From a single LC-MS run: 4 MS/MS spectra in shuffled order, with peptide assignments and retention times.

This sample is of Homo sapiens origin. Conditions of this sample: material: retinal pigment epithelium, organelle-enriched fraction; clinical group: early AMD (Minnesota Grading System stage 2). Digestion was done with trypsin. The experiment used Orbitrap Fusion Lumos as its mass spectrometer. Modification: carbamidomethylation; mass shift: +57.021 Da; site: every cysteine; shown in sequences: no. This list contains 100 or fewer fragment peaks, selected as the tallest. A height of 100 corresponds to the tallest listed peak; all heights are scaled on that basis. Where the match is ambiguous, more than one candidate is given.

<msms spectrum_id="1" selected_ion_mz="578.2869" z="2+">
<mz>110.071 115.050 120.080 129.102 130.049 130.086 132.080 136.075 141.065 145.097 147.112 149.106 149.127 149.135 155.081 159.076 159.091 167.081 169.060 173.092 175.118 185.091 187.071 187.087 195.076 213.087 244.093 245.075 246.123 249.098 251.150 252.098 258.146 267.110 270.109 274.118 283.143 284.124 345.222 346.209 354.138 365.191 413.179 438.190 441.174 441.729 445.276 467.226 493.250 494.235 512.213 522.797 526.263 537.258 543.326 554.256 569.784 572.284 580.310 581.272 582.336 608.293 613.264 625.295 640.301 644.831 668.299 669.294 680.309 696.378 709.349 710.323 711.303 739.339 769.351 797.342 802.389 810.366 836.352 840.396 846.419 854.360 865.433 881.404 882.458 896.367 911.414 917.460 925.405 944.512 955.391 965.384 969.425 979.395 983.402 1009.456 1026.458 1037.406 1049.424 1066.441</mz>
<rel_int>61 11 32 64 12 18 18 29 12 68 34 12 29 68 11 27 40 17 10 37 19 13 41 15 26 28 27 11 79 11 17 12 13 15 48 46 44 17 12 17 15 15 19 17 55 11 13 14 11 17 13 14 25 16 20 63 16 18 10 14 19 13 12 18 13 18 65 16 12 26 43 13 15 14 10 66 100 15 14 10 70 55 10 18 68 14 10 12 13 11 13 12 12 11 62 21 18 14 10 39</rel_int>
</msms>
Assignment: SWWNHVAQK
Assignment confidence: very strong, 99%
Fragment ions: immonium H at 110.071; y_1-H2O at 129.102; y_1-NH3 at 130.086; y_1 at 147.112; immonium W at 159.091; a_2 at 246.123; y_2-NH3 at 258.146; b_2 at 274.118; y_3 at 346.209; WNH internal at 438.190; y_7²⁺ at 441.729; y_4 at 445.276; y_8-NH3²⁺ at 526.263; WNHV internal at 537.258; y_5 at 582.336; y_6 at 696.378; b_5 at 711.303; b_6 at 810.366; y_7-NH3 at 865.433; b_7 at 881.404; y_7 at 882.458; b_8 at 1009.456
Retention time: 39.8 min

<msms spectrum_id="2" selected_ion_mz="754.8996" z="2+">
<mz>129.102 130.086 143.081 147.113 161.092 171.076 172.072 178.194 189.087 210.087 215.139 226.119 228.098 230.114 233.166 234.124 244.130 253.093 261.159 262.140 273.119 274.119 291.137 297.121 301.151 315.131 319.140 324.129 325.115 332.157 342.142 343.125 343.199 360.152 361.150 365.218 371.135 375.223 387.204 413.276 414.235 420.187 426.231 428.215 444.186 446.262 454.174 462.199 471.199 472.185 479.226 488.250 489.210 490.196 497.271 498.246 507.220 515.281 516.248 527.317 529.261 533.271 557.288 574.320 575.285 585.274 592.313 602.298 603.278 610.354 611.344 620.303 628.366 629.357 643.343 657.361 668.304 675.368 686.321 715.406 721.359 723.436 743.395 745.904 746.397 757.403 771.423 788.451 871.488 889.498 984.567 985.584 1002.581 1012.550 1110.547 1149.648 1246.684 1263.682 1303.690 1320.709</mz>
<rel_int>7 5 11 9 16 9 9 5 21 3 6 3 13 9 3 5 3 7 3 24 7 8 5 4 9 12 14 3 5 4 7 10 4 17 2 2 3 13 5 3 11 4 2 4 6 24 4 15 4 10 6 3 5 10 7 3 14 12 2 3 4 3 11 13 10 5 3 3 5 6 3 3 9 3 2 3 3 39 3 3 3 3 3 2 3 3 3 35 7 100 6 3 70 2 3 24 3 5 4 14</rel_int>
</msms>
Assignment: STGNFLTLTQAIDK
Assignment confidence: very strong, 99%
Fragment ions: y_1-H2O at 129.102; y_1-NH3 at 130.086; y_1 at 147.113; a_2 at 161.092; b_2-H2O at 171.076; GN internal at 172.072; b_2 at 189.087; LT internal at 215.139; b_3-H2O at 228.098; TQ internal at 230.114; FL-CO internal at 233.166; y_2-H2O at 244.130; FL internal at 261.159; y_2 at 262.140; TGN internal at 273.119; TQA internal at 301.151; GNF internal at 319.140; a_4 at 332.157; b_4-H2O at 342.142; b_4-NH3 at 343.125; LTQ internal at 343.199; b_4 at 360.152; y_3 at 375.223; LTQA internal at 414.235; TGNF internal at 420.187; QAID internal at 428.215; y_4 at 446.262; a_5 at 479.226; b_5-H2O at 489.210; b_5-NH3 at 490.196; b_5 at 507.220; y_5-NH3 at 557.288; y_5 at 574.320; a_6 at 592.313; b_6-H2O at 602.298; b_6-NH3 at 603.278; b_6 at 620.303; y_6-H2O at 657.361; y_6 at 675.368; y_7-NH3 at 771.423; y_7 at 788.451; y_8-H2O at 871.488; y_8 at 889.498; y_9-H2O at 984.567; y_9 at 1002.581; y_10 at 1149.648; y_11 at 1263.682; y_12-NH3 at 1303.690; y_12 at 1320.709
Retention time: 100.0 min

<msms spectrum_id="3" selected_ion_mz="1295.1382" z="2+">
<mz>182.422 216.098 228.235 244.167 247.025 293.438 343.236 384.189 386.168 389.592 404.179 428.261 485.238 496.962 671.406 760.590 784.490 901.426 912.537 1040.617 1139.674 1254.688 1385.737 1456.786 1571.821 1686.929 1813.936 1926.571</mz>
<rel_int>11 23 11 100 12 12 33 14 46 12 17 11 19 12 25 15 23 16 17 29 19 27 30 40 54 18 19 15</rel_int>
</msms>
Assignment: TSQSVSGEEIDAMDVQQLSQIVPK
Assignment confidence: very strong, 99%
Fragment ions: SQ internal at 216.098; y_2 at 244.167; y_3 at 343.236; b_4-H2O at 386.168; b_4 at 404.179; b_5-H2O at 485.238; y_6 at 671.406; y_7 at 784.490; y_8 at 912.537; y_9 at 1040.617; y_10 at 1139.674; y_11 at 1254.688; y_12 at 1385.737; y_13 at 1456.786; y_14 at 1571.821; y_16 at 1813.936
Retention time: 124.1 min

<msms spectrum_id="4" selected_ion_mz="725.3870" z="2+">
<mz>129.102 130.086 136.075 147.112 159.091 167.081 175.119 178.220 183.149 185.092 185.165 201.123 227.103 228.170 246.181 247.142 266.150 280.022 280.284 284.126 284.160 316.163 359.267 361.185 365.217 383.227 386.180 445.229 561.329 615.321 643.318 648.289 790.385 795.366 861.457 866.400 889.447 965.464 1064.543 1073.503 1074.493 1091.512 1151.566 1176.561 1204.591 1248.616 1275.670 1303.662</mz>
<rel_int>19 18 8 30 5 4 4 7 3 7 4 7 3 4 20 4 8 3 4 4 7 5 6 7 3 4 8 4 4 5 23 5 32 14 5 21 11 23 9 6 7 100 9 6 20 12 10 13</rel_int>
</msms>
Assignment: RNDTGVFVSDIVK
Assignment confidence: very strong, 99%
Fragment ions: y_1-H2O at 129.102; y_1-NH3 at 130.086; y_1 at 147.112; y_2-H2O at 228.170; y_2 at 246.181; VF internal at 247.142; y_3 at 359.267; b_3 at 386.180; b_8²⁺ at 445.229; y_5 at 561.329; a_6 at 615.321; b_6 at 643.318; b_7 at 790.385; a_8 at 861.457; b_8 at 889.447; b_10-H2O at 1073.503; b_10-NH3 at 1074.493; b_10 at 1091.512; b_11 at 1204.591; y_12-H2O at 1275.670; b_12 at 1303.662
Retention time: 61.9 min